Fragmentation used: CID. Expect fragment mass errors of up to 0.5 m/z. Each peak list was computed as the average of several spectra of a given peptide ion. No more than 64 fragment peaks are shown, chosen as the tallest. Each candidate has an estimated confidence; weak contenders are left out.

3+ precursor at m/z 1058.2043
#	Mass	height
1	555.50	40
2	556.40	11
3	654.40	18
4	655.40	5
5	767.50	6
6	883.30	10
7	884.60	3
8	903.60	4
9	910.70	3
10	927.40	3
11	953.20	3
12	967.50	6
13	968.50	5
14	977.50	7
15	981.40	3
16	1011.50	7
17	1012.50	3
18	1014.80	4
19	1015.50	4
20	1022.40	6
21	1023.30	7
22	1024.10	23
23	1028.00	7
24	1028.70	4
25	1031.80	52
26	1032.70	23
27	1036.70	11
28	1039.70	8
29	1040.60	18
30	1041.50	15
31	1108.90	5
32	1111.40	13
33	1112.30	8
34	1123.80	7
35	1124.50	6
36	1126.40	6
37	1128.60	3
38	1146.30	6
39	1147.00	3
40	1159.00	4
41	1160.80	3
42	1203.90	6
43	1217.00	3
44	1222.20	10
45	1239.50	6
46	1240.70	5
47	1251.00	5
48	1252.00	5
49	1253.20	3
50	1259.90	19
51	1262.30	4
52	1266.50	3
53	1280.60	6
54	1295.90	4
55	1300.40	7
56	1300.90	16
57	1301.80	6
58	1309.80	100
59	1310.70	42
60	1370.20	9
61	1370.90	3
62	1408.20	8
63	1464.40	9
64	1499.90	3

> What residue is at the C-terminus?
The residue is arginine (R).

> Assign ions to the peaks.
y5 555.50
y6 +V 654.40
y7 +L 767.50
y9 +ED 1011.50
y17(2+) 1031.80
y19(2+) +LA 1123.80
y20(2+) +A 1159.00
b9 927.40
b10 +L 1040.60
b11 +A 1111.40
b17(2+) 967.50
b18(2+) +L 1024.10
b22(2+) 1259.90
b23(2+) +V 1309.80
b26(2+) +PVL 1464.40
b27(2+) +A 1499.90
y5 M+1 556.40
y6 M+1 655.40
y9 M+1 1012.50
b10 M+1 1041.50
b11 M+1 1112.30

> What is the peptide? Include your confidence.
{"DAEGLQELALAPC[Carbamidomethyl]HEWLLDEDLVPVLAR": "99%"}

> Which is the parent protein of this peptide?
F-box/LRR-repeat protein 15 (Fbxl15, D4ABB4), residues 85 to 112.